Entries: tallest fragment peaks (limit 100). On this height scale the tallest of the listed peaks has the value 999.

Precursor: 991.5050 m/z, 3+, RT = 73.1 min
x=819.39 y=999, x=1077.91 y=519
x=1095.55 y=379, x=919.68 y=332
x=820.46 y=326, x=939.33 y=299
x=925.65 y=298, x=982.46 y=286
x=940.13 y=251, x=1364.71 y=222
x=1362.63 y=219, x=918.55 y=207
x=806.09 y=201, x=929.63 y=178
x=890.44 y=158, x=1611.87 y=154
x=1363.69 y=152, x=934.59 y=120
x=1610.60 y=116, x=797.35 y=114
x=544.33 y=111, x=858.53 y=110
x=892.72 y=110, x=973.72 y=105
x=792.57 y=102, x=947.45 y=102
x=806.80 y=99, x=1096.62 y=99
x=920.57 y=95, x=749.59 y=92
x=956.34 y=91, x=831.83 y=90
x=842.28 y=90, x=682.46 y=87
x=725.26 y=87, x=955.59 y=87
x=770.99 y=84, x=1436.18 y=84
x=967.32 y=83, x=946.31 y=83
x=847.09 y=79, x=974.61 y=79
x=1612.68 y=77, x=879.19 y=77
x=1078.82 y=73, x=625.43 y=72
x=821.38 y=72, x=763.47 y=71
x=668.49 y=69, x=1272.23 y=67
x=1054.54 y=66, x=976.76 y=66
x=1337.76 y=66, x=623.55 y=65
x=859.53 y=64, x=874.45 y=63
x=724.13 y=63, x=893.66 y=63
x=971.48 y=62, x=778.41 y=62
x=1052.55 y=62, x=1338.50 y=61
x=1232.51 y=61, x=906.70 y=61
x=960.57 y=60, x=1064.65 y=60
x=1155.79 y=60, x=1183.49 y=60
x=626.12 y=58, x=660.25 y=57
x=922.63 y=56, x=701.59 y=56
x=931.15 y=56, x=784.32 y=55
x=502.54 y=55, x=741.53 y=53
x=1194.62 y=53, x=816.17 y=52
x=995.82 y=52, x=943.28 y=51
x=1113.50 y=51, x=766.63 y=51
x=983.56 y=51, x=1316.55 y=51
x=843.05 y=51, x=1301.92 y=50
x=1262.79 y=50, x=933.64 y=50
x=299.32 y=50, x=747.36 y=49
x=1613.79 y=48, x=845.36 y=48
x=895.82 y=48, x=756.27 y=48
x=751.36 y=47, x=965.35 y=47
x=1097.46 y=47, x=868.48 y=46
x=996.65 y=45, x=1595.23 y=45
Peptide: IANPGGGEARETFFYPAVLYPVTAEM[+15.9949]R
Confidence: highly likely, 90%
Mass error: +13.2 ppm | Intensity explained: 36% | Cleavages seen: 8 of 26 | Precursor neutral mass: 2971.493 Da
Fragment annotation: y13++ at 763.47; b15++ at 806.09; y7+ at 819.39; y7+ iso1 at 820.46; b18++ at 939.33; y8+ at 982.46; y8+ iso1 at 983.56; b11+ at 1052.55; b20++ at 1077.91; y9+ at 1095.55; y9+ iso1 at 1096.62; y10+ at 1194.62; y24++ at 1337.76; y12+ at 1362.63; y12+ iso1 at 1363.69; b15+ at 1610.60

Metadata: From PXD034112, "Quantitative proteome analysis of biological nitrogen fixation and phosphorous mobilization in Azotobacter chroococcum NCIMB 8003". Proteins were digested with trypsin. Precursors were fragmented using CID; instrument: Orbitrap Fusion. Low-resolution MS/MS; allow 0.5 m/z on fragment masses.